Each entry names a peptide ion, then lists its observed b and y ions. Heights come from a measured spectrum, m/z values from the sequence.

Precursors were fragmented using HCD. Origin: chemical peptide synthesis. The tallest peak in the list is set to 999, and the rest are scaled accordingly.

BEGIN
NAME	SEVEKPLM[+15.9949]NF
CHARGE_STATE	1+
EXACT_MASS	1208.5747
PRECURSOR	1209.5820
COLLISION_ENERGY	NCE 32
[217.082,350] "b2"|[280.129,50] "y2"|[316.150,330] "b3"|[427.165,250] "y3"|[445.193,290] "b4"|[540.249,40] "y4"|[637.301,999] "y5"|[670.341,130] "b6"|[765.396,290] "y6"|[783.425,150] "b7"
[894.439,90] "y7"|[930.460,50] "b8"|[993.507,70] "y8"|[1044.503,50] "b9"
END

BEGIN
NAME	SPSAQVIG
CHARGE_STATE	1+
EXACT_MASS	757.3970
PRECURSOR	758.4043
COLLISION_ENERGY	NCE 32
[185.092,210] "b2"|[189.123,60] "y2"|[272.124,160] "b3"|[288.192,40] "y3"|[343.161,230] "b4"|[416.250,30] "y4"|[471.220,999] "b5"|[570.288,799] "b6"|[671.372,20] "y7"|[683.372,130] "b7"
END

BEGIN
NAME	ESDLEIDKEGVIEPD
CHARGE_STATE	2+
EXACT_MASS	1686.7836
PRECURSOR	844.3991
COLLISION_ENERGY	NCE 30
[134.045,80] "y1"|[231.098,999] "y2"|[332.109,80] "b3"|[360.140,30] "y3"|[445.193,40] "b4"|[574.235,80] "b5"|[687.320,40] "b6"|[802.346,20] "b7"|[886.452,20] "y8"|[930.441,20] "b8"
[1001.479,30] "y9"|[1059.484,40] "b9"|[1114.563,30] "y10"|[1116.505,50] "b10"|[1215.574,100] "b11"|[1243.605,30] "y11"|[1328.658,40] "b12"|[1457.701,90] "b13"
END

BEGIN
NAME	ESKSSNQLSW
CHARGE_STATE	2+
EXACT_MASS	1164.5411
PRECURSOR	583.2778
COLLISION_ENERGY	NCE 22
[205.097,649] "y1"|[217.082,20] "b2"|[292.129,999] "y2"|[345.177,20] "b3"|[381.175,50] "b7²⁺"|[405.213,90] "y3"|[432.209,10] "b4"|[437.717,80] "b8²⁺"|[481.233,130] "b9²⁺"|[519.241,20] "b5"
[533.272,40] "y4"|[633.284,40] "b6"|[647.315,20] "y5"|[761.342,150] "b7"|[821.379,50] "y7"|[874.427,400] "b8"|[949.474,40] "y8"|[961.458,380] "b9"
END

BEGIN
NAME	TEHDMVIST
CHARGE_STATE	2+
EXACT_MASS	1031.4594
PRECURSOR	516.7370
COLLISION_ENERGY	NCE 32
[120.066,420] "y1"|[207.098,569] "y2"|[231.098,20] "b2"|[307.616,10] "b5²⁺"|[320.182,20] "y3"|[357.150,10] "b6²⁺"|[368.156,90] "b3"|[457.208,20] "b8²⁺"|[483.183,340] "b4"|[614.224,559] "b5"
[665.317,10] "y6"|[713.292,999] "b6"|[826.376,230] "b7"|[913.408,30] "b8"
END

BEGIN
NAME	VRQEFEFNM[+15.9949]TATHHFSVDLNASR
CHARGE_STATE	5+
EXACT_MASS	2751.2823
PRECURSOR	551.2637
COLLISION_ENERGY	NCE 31
[175.119,437] "y1"|[256.177,146] "b2"|[257.143,83] "b4²⁺"|[262.151,500] "y2"|[330.677,62] "b5²⁺"|[333.188,999] "y3"|[384.235,146] "b3"|[395.198,83] "b6²⁺"|[447.231,958] "y4"|[513.278,853] "b4"
[525.754,62] "b8²⁺"|[560.315,146] "y5"|[631.290,83] "b15³⁺"|[641.818,125] "y11²⁺"|[655.307,146] "y17³⁺"|[660.346,437] "b5"|[675.342,291] "y6"|[693.323,62] "b17³⁺"|[727.860,125] "y13²⁺"|[731.665,562] "b18³⁺"
[774.410,62] "y7"|[778.384,125] "y14²⁺"|[789.389,645] "b6"|[861.442,166] "y8"|[872.897,83] "b14²⁺"|[936.457,146] "b7"|[1008.511,104] "y9"|[1050.500,62] "b8"|[1096.995,104] "b18²⁺"|[1145.570,42] "y10"
END

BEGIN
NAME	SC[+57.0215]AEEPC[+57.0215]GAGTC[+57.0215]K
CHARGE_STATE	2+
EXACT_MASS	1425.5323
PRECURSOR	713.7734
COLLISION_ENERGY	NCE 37
[147.113,40] "y1"|[248.070,490] "b2"|[307.143,250] "y2"|[319.107,290] "b3"|[408.191,100] "y3"|[425.681,50] "y8²⁺"|[448.150,90] "b4"|[465.213,260] "y4"|[536.250,100] "y5"|[593.271,290] "y6"
[753.302,130] "y7"|[850.355,999] "y8"|[979.397,90] "y9"|[1108.440,80] "y10"|[1179.477,160] "y11"
END

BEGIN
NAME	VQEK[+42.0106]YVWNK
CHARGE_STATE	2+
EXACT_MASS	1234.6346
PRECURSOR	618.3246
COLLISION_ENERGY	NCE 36
[147.113,260] "y1"|[228.134,599] "b2"|[261.156,769] "y2"|[357.177,100] "b3"|[440.240,20] "y6²⁺"|[447.235,999] "y3"|[527.282,80] "b4"|[545.272,40] "b8²⁺"|[546.303,410] "y4"|[690.346,70] "b5"
[709.367,370] "y5"|[789.414,20] "b6"|[879.472,190] "y6"|[1008.515,290] "y7"|[1136.573,30] "y8"
END

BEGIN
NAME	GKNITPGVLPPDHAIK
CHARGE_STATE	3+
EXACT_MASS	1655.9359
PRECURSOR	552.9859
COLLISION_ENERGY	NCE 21
[147.113,10] "y1"|[186.124,50] "b2"|[384.224,200] "b8²⁺"|[389.216,809] "y7²⁺"|[413.251,40] "b4"|[440.766,280] "b9²⁺"|[445.758,120] "y8²⁺"|[468.293,40] "y4"|[489.293,50] "b10²⁺"|[514.298,60] "b5"
[572.330,70] "y11²⁺"|[611.351,10] "b6"|[622.854,30] "y12²⁺"|[668.373,50] "b7"|[680.373,170] "y6"|[736.417,100] "y14²⁺"|[755.922,20] "b15²⁺"|[767.441,529] "b8"|[777.425,999] "y7"|[880.525,340] "b9"
[890.509,60] "y8"|[1143.652,10] "y11"
END

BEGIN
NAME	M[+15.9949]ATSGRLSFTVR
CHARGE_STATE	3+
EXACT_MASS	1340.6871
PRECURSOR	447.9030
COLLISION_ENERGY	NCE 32
[175.119,310] "y1"|[219.080,150] "b2"|[261.655,10] "y4²⁺"|[274.187,60] "y2"|[375.235,160] "y3"|[439.764,20] "y7²⁺"|[468.275,220] "y8²⁺"|[511.791,749] "y9²⁺"|[522.303,140] "y4"|[562.315,999] "y10²⁺"
[597.833,529] "y11²⁺"|[609.336,150] "y5"|[722.420,100] "y6"
END